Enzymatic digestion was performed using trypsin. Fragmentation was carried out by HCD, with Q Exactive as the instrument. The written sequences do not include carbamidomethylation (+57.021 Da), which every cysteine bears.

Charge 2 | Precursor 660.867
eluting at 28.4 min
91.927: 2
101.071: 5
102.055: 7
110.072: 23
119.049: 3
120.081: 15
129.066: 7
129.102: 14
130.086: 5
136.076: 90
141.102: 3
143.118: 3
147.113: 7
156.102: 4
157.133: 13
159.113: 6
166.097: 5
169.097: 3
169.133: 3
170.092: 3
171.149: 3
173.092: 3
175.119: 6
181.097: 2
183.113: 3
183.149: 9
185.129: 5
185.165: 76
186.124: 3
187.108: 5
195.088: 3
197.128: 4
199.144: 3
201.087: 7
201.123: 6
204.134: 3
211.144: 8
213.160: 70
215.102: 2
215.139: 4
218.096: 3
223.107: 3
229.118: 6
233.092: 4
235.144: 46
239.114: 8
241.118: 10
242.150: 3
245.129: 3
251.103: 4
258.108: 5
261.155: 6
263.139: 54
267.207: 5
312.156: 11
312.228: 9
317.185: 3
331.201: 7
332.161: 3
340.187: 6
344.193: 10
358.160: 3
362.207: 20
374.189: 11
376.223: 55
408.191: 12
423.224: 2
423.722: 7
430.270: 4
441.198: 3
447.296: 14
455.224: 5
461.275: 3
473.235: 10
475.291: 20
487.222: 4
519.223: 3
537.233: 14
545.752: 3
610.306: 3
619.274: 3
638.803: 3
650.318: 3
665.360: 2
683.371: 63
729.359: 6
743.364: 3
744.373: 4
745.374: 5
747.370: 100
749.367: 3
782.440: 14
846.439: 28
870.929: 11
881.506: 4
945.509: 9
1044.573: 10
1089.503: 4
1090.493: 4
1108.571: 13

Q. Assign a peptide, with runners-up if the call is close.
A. LVYVVPIEM(+15.99)GGK
Certainty: confident, 99%

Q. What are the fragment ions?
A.
y1	147.11
y2	204.13
y3	261.16
y4	408.19
y5	537.23
y6	650.32
y7	747.37
y7++	374.19
y8	846.44
y8++	423.72
y9	945.51
y10	1108.57
b2	213.16
b3	376.22
b4	475.29
y1-H2O	129.10
y1-NH3	130.09
y2-H2O	186.12
y2-NH3	187.11
y4-CH4SO	344.19
y5-CH4SO	473.24
y5-H2O	519.22
y7-CH4SO	683.37
y7-H2O	729.36
y8-CH4SO	782.44
y9-CH4SO	881.51
y10-CH4SO	1044.57
a2	185.17
a4	447.30
internal VP-CO	169.13
internal VV-CO	171.15
internal PI-CO	183.15
internal VP	197.13
internal VV	199.14
internal PI	211.14
internal VY-CO	235.14
internal VY	263.14
internal PIE	340.19
internal VYV	362.21
internal VYVV	461.28
internal PIEM(+15.99)	487.22
E immonium	102.06
Y immonium	136.08

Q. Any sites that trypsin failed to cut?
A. Zero missed sites.

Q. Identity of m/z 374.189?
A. m/z 374.189 corresponds to y7++, i.e. the last 7 residues (PIEMGGK), charge 2+.

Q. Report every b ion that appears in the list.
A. b2, b3 and b4.